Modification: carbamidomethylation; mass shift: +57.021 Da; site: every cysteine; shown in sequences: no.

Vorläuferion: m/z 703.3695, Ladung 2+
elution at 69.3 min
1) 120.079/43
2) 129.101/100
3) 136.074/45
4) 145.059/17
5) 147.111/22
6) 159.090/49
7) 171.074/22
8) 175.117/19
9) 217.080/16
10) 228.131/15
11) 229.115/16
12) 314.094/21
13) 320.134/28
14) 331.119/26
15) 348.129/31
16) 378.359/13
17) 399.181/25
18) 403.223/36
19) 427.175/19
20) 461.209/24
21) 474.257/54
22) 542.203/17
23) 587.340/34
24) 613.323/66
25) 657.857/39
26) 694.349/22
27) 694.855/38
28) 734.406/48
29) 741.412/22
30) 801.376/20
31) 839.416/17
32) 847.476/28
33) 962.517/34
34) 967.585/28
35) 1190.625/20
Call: QSDLDLFIAGAQK - firm, 99%
Modified residues: none; Calculated mass: 1404.7249 Da; Cleavages seen: 8 of 12; Measured neutral mass: 1404.724 Da
Annotated peaks: 120.08: immonium F, 129.10: y1-18, 147.11: y1, 314.09: b3-17, 331.12: b3, 403.22: y4, 427.18: b4-17, 474.26: y5, 542.20: b5-17, 587.34: y6, 694.35: prec-18(2+), 734.41: y7, 962.52: y9, 1190.63: y11

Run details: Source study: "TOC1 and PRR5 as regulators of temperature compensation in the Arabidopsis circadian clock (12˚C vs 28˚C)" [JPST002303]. The material is from Arabidopsis thaliana. Cleaved with trypsin. Instrument: Orbitrap Exploris 480 (fragmentation by HCD).